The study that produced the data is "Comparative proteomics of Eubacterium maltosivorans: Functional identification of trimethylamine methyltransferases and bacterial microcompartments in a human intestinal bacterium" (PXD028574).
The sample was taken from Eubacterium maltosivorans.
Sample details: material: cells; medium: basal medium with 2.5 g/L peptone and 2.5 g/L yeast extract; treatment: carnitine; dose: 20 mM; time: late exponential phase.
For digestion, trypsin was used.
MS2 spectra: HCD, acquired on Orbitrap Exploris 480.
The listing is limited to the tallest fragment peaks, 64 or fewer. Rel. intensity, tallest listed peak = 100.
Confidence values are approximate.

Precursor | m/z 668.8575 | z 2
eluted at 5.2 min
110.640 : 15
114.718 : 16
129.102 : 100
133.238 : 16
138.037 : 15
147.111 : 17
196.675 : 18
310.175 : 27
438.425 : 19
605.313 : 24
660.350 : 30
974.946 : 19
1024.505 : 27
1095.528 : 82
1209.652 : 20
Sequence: KIAENKEDVYK
Probability correct: 0.90
Elemental formula: C59H97N15O20 | Calculated monoisotopic mass: 1335.7034 Da | Share of listed intensity explained: 63% | Backbone bonds with an ion: 4 of 10 | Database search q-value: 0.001 | Protein: NAD-dependent malic enzyme (CPZ25_001580, A0A4P9C439) | Precursor neutral mass: 1335.700 Da | Order taken from the database: K1-I2, E4-V9
Fragment matches:
* 129.10 = y1-H2O
* 1095.53 = y9
* 660.35 = precursor-NH3^2
* 1024.51 = y8
* 310.18 = y2
* 147.11 = y1